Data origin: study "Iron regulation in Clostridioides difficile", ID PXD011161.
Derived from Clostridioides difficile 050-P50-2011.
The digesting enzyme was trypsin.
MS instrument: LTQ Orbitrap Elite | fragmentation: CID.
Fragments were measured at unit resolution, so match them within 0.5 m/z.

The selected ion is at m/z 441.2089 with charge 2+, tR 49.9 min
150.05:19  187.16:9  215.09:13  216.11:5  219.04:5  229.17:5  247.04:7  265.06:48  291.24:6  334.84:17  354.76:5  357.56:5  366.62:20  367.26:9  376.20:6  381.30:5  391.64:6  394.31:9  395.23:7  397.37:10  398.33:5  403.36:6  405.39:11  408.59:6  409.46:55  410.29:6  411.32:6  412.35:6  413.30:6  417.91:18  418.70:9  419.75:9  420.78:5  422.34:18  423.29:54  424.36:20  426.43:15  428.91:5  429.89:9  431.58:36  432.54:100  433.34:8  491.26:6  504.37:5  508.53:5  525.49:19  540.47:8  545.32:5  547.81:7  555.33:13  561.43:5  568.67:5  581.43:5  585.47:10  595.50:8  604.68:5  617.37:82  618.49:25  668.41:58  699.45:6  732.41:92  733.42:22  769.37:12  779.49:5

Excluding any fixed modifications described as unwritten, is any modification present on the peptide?
Yes. Modification entry: oxidation on M1.

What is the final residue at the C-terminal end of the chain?
Residue: methionine (M).

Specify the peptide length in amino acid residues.
7 residues in total.

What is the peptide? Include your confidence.
M(ox)KDLLDM (confidence 95%)

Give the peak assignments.
432.54	p-H2O++
732.41	b6
617.37	b5
265.06	y2
618.49	b5 isotope
733.42	b6 isotope
150.05	y1
247.04	y2-H2O
491.26	y4
504.37	b4